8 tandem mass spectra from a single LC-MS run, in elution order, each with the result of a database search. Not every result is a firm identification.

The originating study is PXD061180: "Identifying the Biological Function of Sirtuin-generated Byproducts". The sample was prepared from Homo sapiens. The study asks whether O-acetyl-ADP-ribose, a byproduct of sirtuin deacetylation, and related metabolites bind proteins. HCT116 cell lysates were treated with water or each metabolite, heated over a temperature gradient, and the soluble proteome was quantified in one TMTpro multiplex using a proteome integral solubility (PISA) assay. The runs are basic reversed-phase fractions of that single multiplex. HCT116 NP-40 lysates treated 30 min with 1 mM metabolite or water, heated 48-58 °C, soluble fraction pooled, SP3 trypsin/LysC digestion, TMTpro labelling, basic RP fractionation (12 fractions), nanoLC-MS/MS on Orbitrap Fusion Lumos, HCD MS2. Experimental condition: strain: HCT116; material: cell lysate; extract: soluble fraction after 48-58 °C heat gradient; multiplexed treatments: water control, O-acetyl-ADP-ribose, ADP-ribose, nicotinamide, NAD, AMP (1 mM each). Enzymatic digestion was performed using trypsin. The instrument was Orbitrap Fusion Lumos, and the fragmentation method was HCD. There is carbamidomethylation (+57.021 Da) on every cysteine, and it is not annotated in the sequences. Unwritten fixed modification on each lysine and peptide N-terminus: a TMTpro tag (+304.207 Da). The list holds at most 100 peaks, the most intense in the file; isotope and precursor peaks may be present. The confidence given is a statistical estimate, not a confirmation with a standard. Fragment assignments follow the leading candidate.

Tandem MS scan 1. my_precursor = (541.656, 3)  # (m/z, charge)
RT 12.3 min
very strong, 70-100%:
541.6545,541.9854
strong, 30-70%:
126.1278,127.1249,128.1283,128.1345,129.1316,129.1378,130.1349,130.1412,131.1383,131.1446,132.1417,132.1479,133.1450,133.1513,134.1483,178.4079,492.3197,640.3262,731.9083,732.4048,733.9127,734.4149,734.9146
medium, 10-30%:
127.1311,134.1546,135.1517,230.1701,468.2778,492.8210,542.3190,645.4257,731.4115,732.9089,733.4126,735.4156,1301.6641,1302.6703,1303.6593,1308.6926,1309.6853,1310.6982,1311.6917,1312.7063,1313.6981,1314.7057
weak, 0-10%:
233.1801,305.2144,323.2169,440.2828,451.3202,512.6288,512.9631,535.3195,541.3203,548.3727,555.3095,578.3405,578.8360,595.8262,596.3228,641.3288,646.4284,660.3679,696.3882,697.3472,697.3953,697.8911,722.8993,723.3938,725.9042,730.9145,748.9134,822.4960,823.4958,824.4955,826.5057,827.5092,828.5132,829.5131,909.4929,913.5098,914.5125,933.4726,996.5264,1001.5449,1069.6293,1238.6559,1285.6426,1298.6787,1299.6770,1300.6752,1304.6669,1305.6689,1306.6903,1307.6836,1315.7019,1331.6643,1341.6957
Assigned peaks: -
Likeliest peptide: no reliable match
Precursor neutral mass: 1621.946 Da

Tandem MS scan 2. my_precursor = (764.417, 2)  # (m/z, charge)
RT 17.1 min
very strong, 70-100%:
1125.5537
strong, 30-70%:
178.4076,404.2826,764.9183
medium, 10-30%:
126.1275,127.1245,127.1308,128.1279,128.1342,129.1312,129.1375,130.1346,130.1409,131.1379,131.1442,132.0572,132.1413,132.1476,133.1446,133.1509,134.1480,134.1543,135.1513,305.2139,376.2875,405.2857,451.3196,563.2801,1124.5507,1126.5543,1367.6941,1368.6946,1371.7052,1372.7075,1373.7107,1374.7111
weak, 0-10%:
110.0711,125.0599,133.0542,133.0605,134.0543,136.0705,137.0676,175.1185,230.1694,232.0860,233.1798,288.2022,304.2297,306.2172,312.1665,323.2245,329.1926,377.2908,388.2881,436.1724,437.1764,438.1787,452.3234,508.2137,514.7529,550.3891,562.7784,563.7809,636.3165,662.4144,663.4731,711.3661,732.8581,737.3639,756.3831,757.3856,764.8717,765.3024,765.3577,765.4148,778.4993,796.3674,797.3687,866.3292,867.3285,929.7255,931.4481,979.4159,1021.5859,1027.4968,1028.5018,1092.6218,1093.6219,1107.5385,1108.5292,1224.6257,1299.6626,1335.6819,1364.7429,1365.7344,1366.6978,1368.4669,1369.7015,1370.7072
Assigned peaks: 126.1275 tag reporter, 127.1245 tag reporter, 127.1308 tag reporter, 128.1279 tag reporter, 128.1342 tag reporter, 129.1312 tag reporter, 129.1375 tag reporter, 130.1346 tag reporter, 130.1409 tag reporter, 131.1379 tag reporter, 131.1442 tag reporter, 132.1413 tag reporter, 132.1476 tag reporter, 133.1446 tag reporter, 133.1509 tag reporter, 134.1480 tag reporter, 134.1543 tag reporter, 135.1513 tag reporter, 175.1185 y1, 305.2139 tag ion, 306.2172 tag ion iso1, 312.1665 y3-NH3, 329.1926 y3, 376.2875 a1, 377.2908 a1 iso1, 404.2826 b1, 405.2857 b1 iso1, 562.7784 y11²⁺, 756.3831 y7, 1027.4968 y10, 1124.5507 y11
Likeliest peptide: VPPSSPACVPGR
Estimated confidence: 98%
Elemental formula: C60[13C]7H111N17[15N]2O19S
Theoretical neutral mass: 1526.8200 Da
Matched intensity: 43%
Backbone bonds with an ion: 5 of 11
From protein: Poly(ADP-ribose) glycohydrolase (PARG, Q86W56)
Organism: Homo sapiens
Precursor neutral mass: 1526.819 Da

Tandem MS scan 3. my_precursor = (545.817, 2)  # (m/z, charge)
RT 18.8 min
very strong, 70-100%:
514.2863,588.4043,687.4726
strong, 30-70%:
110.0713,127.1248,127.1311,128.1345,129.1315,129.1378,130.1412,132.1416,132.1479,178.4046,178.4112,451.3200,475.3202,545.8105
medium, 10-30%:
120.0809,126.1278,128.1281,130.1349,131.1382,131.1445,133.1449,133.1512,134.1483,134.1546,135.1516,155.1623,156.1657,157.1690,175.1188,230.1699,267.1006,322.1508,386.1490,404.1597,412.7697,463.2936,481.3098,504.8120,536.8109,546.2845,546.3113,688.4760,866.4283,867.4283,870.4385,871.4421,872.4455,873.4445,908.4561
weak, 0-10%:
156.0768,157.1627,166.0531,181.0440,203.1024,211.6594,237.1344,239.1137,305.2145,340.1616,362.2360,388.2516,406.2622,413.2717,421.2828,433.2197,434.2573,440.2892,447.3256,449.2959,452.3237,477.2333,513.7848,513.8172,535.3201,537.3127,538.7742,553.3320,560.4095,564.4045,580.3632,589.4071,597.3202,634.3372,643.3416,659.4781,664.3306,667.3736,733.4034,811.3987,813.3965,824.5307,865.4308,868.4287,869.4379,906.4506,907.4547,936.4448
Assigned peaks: -
Likeliest peptide: unknown
Precursor neutral mass: 1089.619 Da

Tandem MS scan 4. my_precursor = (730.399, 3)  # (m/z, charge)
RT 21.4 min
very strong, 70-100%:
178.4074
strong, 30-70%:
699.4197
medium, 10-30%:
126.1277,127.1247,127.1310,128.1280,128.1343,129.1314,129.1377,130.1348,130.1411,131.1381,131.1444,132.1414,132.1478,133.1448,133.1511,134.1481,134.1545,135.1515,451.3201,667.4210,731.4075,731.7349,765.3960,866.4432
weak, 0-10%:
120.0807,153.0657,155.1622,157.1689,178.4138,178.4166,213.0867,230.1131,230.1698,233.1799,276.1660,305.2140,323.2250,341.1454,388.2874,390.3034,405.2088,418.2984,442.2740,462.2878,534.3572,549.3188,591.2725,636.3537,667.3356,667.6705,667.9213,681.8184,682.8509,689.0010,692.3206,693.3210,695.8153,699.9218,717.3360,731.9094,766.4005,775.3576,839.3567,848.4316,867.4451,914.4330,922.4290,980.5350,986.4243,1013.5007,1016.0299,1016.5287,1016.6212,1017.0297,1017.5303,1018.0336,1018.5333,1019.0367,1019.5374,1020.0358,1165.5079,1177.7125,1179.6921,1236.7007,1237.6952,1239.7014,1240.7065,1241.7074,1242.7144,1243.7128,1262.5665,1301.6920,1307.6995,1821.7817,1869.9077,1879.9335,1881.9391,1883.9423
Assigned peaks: -
Likeliest peptide: no confident match
Precursor neutral mass: 2188.175 Da

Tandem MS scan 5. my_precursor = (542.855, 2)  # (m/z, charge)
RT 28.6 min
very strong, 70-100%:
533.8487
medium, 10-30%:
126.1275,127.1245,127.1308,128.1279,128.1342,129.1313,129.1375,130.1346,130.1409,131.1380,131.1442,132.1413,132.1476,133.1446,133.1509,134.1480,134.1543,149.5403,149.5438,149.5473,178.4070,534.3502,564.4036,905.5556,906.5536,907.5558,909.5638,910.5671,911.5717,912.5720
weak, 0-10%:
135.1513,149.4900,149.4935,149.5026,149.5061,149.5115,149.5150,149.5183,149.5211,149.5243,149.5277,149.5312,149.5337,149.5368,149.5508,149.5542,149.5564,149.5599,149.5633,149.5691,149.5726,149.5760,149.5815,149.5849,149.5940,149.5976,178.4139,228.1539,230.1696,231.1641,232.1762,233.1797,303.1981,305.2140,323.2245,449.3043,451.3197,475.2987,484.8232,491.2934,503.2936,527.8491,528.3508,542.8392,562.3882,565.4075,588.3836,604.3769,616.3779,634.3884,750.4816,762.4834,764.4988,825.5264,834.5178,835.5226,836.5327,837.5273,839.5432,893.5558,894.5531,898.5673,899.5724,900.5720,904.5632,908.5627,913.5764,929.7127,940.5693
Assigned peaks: -
Likeliest peptide: not identified
Precursor neutral mass: 1083.695 Da

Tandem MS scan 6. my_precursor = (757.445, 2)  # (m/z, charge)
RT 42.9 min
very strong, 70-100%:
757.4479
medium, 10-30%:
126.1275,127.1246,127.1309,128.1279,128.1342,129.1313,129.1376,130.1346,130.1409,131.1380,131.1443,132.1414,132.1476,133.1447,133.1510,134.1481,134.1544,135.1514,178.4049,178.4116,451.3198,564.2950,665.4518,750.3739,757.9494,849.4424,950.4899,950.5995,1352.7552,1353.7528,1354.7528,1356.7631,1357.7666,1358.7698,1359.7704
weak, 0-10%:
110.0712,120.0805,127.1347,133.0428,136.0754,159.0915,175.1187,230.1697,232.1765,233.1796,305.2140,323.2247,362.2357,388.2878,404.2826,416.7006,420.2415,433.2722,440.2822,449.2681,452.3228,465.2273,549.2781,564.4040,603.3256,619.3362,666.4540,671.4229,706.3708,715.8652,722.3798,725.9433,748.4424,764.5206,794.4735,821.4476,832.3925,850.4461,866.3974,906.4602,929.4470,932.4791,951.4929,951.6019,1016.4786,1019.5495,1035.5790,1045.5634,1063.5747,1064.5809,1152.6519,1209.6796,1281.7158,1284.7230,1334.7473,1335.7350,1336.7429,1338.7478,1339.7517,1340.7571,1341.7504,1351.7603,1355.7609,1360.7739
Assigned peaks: 126.1275 tag reporter, 127.1246 tag reporter, 127.1309 tag reporter, 127.1347 tag reporter, 128.1279 tag reporter, 128.1342 tag reporter, 129.1313 tag reporter, 129.1376 tag reporter, 130.1346 tag reporter, 130.1409 tag reporter, 131.1380 tag reporter, 131.1443 tag reporter, 132.1414 tag reporter, 132.1476 tag reporter, 133.1447 tag reporter, 133.1510 tag reporter, 134.1481 tag reporter, 134.1544 tag reporter, 135.1514 tag reporter, 305.2140 tag ion, 362.2357 b1, 449.2681 b2, 451.3198 y1, 452.3228 y1 iso1, 564.4040 y2, 748.4424 prec-H2O²⁺, 757.4479 prec²⁺, 757.9494 prec²⁺ iso1, 932.4791 b8-H2O, 950.4899 b8, 951.4929 b8 iso1, 1035.5790 a9, 1045.5634 b9-H2O, 1063.5747 b9, 1064.5809 b9 iso1, 1152.6519 y9
Likeliest peptide: GSQAGSASLK
Estimated confidence: 40%
Alternatives: something else 60%
Precursor neutral mass: 1512.875 Da

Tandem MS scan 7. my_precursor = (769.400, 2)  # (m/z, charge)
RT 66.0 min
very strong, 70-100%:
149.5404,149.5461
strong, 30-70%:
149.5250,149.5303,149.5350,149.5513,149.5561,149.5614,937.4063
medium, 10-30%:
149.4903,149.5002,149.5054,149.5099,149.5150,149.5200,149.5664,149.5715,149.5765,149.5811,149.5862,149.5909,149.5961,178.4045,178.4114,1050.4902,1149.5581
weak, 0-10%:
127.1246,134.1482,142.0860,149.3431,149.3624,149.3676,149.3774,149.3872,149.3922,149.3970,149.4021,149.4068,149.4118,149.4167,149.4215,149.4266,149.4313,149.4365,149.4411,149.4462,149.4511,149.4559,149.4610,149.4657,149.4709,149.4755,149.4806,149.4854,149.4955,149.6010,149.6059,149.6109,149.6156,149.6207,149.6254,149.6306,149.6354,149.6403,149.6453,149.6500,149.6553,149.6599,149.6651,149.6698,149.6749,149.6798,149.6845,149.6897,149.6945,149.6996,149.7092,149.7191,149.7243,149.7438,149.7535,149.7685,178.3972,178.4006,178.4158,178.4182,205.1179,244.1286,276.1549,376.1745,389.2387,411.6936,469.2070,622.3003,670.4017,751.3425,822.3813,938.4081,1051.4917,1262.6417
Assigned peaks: -
Likeliest peptide: unknown
Precursor neutral mass: 1536.785 Da

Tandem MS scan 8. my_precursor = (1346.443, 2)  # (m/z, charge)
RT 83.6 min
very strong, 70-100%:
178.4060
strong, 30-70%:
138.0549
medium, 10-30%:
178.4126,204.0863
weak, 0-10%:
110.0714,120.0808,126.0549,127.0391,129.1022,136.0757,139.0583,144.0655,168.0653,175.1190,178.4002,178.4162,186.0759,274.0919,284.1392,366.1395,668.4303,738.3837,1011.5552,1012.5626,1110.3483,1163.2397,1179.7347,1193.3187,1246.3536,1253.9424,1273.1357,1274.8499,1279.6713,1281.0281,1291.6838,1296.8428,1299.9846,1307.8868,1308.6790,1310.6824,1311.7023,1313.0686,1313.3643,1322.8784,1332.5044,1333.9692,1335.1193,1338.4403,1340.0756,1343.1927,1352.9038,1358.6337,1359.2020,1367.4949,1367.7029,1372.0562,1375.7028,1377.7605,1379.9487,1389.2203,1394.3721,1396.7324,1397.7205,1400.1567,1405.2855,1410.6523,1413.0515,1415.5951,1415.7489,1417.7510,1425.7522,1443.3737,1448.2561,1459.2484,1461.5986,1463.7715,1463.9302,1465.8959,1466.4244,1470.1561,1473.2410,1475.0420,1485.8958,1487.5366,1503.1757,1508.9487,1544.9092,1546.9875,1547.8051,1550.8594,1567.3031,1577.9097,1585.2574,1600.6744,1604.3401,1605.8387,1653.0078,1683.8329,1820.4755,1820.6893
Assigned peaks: -
Likeliest peptide: unidentified
Precursor neutral mass: 2690.871 Da